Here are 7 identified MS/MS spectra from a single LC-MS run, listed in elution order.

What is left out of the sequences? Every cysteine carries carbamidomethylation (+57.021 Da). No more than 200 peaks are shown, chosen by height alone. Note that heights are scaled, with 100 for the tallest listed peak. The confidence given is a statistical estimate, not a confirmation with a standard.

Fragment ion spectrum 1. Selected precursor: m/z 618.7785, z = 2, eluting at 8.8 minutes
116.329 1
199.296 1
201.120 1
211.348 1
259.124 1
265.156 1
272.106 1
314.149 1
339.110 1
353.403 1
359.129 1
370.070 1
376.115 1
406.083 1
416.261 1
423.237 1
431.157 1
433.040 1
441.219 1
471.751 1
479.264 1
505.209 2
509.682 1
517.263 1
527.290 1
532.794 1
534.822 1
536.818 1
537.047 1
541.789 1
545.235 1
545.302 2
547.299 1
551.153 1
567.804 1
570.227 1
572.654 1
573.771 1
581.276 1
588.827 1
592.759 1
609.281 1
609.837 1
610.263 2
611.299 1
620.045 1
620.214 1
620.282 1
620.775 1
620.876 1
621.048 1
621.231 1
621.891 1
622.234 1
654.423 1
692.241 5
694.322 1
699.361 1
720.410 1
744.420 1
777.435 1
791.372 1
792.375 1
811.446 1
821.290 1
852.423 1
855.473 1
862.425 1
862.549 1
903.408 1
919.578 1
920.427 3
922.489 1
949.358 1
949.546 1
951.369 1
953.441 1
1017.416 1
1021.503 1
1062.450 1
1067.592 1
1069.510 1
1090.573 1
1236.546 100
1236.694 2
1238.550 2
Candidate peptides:
* CREMDEQIR	good, 90%
Calculated monoisotopic mass: 1235.5387 Da; Explained intensity: 73%; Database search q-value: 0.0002
Fragment assignments: 416.26 is y3; 527.29 is y4-H2O; 545.30 is y4; 610.26 is p-NH3++; 692.24 is b5; 791.37 is y6; 792.38 is y6 isotope; 821.29 is b6; 920.43 is y7; 949.36 is b7; 1062.45 is b8; 1236.55 is p

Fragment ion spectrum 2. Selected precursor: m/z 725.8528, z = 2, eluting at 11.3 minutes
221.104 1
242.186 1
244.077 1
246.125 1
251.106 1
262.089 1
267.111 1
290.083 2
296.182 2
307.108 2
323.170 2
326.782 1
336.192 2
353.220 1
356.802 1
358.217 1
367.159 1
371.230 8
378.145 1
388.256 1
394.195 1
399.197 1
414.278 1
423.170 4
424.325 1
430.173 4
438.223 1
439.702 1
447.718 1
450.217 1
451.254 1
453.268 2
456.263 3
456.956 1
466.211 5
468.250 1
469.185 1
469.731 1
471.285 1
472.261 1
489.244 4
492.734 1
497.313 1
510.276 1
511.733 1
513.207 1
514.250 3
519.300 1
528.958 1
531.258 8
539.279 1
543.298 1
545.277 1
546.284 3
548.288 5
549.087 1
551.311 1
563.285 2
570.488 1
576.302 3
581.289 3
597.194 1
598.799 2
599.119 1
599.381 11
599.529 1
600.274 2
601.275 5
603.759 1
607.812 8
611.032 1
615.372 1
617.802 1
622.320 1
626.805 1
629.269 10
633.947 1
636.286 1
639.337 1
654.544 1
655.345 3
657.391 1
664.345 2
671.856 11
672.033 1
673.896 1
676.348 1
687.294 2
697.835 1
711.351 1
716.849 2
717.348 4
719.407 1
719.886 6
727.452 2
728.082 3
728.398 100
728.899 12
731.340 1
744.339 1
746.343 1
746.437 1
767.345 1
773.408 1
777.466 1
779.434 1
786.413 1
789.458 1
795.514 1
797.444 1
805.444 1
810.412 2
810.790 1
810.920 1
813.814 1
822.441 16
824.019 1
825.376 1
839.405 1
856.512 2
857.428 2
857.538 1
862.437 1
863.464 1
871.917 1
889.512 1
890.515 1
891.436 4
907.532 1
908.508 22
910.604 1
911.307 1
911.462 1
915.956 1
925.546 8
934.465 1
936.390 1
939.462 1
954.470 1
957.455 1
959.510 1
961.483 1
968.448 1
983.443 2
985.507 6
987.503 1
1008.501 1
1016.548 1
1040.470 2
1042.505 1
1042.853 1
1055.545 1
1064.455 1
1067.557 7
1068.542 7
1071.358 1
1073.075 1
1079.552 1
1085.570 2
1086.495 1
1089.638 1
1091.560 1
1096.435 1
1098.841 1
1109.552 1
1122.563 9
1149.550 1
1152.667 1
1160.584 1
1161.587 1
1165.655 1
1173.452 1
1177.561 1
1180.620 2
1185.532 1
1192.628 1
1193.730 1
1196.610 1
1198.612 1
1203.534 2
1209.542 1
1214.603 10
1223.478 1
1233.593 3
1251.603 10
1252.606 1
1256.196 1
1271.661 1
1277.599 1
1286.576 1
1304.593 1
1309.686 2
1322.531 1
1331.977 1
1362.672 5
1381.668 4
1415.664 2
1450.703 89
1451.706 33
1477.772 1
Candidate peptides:
* AQEHYPVSAGYTK	good, 90%
Calculated monoisotopic mass: 1449.6888 Da; Explained intensity: 34%; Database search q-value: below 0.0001
Fragment assignments: 394.20 is y3-NH3; 447.72 is b8-H2O++; 466.21 is b4; 468.25 is y4; 511.73 is b10-H2O++; 539.28 is y5; 601.28 is a5; 617.80 is y11-NH3++; 629.27 is b5; 716.85 is p-H2O++; 717.35 is p-NH3++; 822.44 is y8; 825.38 is b7; 983.44 is b9; 985.51 is y9; 1040.47 is b10; 1122.56 is y10; 1185.53 is b11-H2O; 1203.53 is b11; 1233.59 is y11-H2O; 1251.60 is y11; 1252.61 is y11 isotope; 1286.58 is b12-H2O; 1304.59 is b12; 1450.70 is p; 1451.71 is p isotope

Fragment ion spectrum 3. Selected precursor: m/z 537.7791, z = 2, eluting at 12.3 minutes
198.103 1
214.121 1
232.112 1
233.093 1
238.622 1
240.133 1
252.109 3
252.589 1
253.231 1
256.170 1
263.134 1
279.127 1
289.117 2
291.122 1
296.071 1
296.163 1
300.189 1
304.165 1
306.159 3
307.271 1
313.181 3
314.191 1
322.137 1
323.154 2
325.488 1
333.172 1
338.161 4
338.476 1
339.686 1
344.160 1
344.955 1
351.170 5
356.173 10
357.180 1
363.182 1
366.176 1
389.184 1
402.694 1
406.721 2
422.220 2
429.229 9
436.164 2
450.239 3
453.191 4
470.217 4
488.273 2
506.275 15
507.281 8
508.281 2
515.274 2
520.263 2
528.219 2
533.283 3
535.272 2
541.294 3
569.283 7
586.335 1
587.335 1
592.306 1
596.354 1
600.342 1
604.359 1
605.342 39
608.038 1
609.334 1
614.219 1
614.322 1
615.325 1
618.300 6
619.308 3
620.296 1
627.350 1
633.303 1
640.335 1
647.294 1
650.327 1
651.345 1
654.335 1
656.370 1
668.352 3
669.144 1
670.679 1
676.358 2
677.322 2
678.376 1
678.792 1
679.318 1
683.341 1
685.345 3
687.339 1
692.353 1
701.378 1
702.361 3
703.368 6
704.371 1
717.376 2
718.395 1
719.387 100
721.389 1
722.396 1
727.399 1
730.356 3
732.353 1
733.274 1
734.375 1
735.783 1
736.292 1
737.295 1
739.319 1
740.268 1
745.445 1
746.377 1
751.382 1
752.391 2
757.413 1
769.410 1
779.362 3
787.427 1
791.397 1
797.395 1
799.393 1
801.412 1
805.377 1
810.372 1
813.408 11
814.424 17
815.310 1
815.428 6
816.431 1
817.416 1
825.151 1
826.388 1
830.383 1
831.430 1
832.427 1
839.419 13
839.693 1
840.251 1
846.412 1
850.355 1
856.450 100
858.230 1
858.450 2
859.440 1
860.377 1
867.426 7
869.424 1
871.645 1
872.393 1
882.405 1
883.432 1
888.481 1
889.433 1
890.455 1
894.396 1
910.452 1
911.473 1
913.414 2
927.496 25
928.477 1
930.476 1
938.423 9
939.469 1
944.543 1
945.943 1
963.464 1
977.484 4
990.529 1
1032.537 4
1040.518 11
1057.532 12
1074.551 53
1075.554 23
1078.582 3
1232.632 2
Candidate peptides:
* FAHNVVTMR	firm, 99%
Calculated monoisotopic mass: 1073.5440 Da; Explained intensity: 65%; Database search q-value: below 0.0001
Fragment assignments: 214.12 is NV internal; 252.11 is HN internal; 306.16 is y2; 338.16 is b3-H2O; 356.17 is b3; 357.18 is b3 isotope; 453.19 is b4-NH3; 470.22 is b4; 488.27 is y4-H2O; 506.28 is y4; 507.28 is y4 isotope; 508.28 is y4 2nd isotope; 569.28 is b5; 587.34 is y5-H2O; 605.34 is y5; 668.35 is b6; 701.38 is y6-H2O; 702.36 is y6-NH3; 719.39 is y6; 751.38 is b7-H2O; 769.41 is b7; 839.42 is y7-NH3; 856.45 is y7; 910.45 is y8-NH3; 927.50 is y8; 1074.55 is p; 1075.55 is p isotope

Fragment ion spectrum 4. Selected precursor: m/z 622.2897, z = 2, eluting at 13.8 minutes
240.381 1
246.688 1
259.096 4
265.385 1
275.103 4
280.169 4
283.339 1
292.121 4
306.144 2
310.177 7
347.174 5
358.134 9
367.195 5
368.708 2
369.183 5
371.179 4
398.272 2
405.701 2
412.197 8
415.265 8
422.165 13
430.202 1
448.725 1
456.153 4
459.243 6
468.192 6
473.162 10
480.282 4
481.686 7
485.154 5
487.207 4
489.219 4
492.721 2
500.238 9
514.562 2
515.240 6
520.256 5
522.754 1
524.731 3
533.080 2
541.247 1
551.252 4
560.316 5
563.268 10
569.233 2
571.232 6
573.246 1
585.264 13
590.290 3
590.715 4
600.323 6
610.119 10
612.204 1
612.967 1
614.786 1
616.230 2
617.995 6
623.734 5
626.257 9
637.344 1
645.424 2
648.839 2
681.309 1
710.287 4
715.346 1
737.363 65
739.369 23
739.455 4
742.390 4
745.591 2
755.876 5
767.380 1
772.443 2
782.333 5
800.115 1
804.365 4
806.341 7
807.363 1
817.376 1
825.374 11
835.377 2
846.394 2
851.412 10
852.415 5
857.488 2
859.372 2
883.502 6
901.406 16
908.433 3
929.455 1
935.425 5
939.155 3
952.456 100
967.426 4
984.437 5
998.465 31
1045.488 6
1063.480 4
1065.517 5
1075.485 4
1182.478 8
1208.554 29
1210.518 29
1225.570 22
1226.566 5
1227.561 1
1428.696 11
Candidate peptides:
* YQTNPCIGYK	firm, 99%
Calculated monoisotopic mass: 1242.5703 Da; Explained intensity: 30%; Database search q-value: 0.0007
Fragment assignments: 275.10 is b2-NH3; 310.18 is y2; 367.20 is y3; 369.18 is y6++; 480.28 is y4; 489.22 is b4-H2O; 737.36 is y6; 851.41 is y7; 852.42 is y7 isotope; 859.37 is b7-H2O; 935.43 is y8-NH3; 952.46 is y8; 1063.48 is y9-NH3

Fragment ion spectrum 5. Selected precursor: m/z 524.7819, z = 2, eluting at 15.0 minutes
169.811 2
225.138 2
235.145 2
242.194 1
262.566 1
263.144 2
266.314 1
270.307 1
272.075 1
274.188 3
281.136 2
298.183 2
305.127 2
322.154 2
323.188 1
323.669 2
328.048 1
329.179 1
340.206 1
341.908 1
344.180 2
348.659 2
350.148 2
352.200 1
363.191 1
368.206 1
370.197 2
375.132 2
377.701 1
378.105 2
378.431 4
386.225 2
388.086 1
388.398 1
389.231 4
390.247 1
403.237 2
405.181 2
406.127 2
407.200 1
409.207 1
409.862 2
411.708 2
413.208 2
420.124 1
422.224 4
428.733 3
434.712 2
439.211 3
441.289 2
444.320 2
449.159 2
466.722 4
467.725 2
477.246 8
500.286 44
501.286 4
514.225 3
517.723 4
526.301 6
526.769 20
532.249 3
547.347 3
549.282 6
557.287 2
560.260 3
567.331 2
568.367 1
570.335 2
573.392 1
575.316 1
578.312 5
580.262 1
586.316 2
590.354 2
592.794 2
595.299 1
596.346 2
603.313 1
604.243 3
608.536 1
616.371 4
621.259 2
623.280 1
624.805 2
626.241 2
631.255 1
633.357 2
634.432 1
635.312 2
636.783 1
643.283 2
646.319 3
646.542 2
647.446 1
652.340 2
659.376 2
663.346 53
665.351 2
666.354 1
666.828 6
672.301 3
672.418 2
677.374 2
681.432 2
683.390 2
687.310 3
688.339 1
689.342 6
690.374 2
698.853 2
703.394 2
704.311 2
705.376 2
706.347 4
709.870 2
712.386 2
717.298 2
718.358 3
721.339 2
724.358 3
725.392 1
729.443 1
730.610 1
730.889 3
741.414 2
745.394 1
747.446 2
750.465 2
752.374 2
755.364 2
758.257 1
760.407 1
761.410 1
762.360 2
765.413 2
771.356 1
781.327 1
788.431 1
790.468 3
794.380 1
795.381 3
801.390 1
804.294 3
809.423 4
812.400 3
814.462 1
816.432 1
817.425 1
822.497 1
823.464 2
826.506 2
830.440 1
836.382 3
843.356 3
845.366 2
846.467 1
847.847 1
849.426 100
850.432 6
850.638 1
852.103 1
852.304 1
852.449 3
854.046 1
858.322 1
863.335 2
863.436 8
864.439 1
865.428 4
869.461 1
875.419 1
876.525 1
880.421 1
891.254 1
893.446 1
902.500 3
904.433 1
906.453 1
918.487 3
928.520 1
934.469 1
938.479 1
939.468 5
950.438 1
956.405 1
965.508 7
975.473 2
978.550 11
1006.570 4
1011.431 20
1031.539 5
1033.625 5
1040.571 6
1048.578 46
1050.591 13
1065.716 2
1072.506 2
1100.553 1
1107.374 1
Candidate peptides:
* AKWYPEVR	firm, 99%
Calculated monoisotopic mass: 1047.5502 Da; Explained intensity: 32%; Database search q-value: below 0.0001
Fragment assignments: 274.19 is y2; 323.67 is b5++; 368.21 is b3-H2O; 386.23 is b3; 403.24 is y3; 500.29 is y4; 501.29 is y4 isotope; 532.25 is b4-NH3; 549.28 is b4; 646.32 is y5-NH3; 663.35 is y5; 849.43 is y6; 850.43 is y6 isotope

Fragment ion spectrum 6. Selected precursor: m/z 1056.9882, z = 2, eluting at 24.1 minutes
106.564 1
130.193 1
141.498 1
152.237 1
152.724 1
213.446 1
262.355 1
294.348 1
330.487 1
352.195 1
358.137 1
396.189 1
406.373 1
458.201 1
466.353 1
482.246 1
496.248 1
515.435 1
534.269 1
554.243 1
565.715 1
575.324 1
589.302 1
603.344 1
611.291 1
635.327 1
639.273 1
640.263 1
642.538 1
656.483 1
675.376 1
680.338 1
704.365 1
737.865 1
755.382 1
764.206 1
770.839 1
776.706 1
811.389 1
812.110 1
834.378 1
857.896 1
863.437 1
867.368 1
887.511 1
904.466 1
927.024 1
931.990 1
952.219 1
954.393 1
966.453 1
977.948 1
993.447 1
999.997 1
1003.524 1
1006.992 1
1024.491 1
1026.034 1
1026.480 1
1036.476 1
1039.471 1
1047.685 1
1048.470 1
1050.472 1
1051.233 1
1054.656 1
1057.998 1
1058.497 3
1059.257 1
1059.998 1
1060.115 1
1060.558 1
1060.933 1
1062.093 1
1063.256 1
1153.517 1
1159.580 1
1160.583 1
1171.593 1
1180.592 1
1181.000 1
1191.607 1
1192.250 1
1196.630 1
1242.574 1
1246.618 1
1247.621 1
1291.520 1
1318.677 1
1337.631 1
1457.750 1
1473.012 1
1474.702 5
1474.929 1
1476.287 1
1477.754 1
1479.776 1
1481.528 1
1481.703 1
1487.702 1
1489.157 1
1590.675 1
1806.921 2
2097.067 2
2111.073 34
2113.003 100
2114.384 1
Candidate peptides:
* YQAEFPMSPVTSAHAGTYR	good, 90%
Calculated monoisotopic mass: 2111.9735 Da; Explained intensity: 8%; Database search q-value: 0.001
Fragment assignments: 496.25 is y4; 639.27 is b5; 811.39 is y15++; 867.37 is b7; 954.39 is b8; 966.45 is y18-H2O++; 1048.47 is p-NH3++; 1159.58 is y11; 1160.58 is y11 isotope; 1246.62 is y12; 1247.62 is y12 isotope; 1474.70 is y14

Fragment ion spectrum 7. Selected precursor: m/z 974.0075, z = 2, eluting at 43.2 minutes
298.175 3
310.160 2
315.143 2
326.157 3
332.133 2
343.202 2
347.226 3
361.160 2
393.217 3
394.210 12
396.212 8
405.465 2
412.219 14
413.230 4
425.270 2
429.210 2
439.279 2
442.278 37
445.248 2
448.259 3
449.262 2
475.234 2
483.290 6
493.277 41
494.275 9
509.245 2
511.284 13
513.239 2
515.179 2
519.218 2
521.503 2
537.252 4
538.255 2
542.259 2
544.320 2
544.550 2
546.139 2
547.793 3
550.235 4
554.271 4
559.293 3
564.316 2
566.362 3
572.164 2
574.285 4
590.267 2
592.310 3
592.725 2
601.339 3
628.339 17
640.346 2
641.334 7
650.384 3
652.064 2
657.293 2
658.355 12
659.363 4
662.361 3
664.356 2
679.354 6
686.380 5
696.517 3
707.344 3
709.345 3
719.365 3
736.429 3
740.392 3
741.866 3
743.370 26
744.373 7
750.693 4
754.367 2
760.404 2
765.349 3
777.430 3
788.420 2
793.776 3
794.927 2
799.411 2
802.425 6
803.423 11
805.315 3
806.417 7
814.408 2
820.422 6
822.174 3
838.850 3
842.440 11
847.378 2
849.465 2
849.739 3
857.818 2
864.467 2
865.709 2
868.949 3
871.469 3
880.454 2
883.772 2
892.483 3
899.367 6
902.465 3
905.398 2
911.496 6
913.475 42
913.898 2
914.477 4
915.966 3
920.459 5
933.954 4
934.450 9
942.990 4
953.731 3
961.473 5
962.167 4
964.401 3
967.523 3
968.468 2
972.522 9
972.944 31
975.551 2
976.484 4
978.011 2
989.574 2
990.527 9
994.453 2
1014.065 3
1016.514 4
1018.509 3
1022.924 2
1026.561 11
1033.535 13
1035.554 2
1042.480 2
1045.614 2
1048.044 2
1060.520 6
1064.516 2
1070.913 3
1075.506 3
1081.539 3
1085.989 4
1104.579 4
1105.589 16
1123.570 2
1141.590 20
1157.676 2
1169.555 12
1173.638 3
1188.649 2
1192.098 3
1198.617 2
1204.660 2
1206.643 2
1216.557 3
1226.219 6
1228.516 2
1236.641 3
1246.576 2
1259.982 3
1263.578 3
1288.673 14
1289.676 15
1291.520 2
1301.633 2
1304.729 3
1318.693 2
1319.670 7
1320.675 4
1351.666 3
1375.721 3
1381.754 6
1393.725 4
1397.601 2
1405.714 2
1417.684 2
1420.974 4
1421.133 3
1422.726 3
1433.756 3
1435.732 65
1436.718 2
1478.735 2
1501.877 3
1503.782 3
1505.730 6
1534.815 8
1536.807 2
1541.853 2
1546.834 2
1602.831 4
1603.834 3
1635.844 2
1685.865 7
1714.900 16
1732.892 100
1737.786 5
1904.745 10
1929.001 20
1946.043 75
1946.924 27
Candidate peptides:
* VNPTVFFDIAVDGEPLGR as its M+1 isotope	good, 90%
Calculated monoisotopic mass: 1944.9945 Da; Explained intensity: 46%
Fragment assignments: 298.18 is PTV internal; 394.21 is b4-H2O; 412.22 is b4; 442.28 is y4; 445.25 is PTVF internal; 483.29 is a5; 493.28 is b5-H2O; 511.28 is b5; 628.34 is y6; 640.35 is b6-H2O; 641.33 is b6-NH3; 658.36 is b6; 659.36 is b6 isotope; 707.34 is PTVFFD internal; 743.37 is y7; 744.37 is y7 isotope; 842.44 is y8; 913.48 is y9; 914.48 is y9 isotope; 920.46 is b8; 1016.51 is b9-NH3; 1026.56 is y10; 1033.54 is b9; 1104.58 is b10; 1105.59 is b10 isotope; 1123.57 is y11-H2O; 1141.59 is y11; 1288.67 is y12; 1289.68 is y12 isotope; 1301.63 is b12-NH3; 1318.69 is b12; 1435.73 is y13; 1534.82 is y14; 1635.84 is y15; 1714.90 is b16; 1732.89 is y16

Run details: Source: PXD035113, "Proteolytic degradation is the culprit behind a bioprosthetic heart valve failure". The material is from Homo sapiens. Digestion: trypsin. What were the spectra measured on? maXis.